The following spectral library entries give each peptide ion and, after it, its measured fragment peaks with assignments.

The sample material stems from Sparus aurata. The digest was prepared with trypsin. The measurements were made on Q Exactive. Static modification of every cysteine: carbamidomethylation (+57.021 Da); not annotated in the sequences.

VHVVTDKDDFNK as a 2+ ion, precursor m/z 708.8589
101.071 0.05
102.055 0.05
110.071 0.59 immonium H
110.503 0.04
120.080 0.07 immonium F
129.102 0.33 y1-H2O+
130.086 0.13 y1-NH3+
136.075 0.06
144.329 0.05
147.112 0.21 y1+
159.076 0.04
164.117 0.06
166.060 0.29
166.097 0.05
169.096 0.03
169.132 0.05
173.091 0.07
175.118 0.07
195.087 0.05
196.449 0.04
201.086 0.19
209.138 0.24 a2+
220.107 0.26
225.097 0.08
226.117 0.05
227.101 0.05
237.133 1.00 b2+
239.113 0.07
244.128 0.05 y2-NH3+
244.164 0.13
261.154 0.09 y2+
282.885 0.04
300.154 0.05
333.174 0.04
336.201 0.53 b3+
341.142 0.10
359.154 0.04 internal DKD
369.175 0.03
408.222 0.06 y3+
435.268 0.04 b4+
481.229 0.08
523.248 0.08 y4+
575.227 0.04
598.786 0.04
629.321 0.06
638.272 0.05 y5+
659.320 0.15 y11++
765.334 0.09
766.369 0.09 y6+
785.842 0.04
864.395 0.03
895.333 0.04
908.369 0.04
920.430 0.03
929.465 0.04
961.452 0.53
982.440 0.19 y8+
1032.487 0.10
1064.486 0.06 y9-NH3+
1081.509 0.30 y9+
1119.520 0.14
1173.530 0.04
1180.577 0.33 y10+
1218.583 0.04
Estimated confidence: very high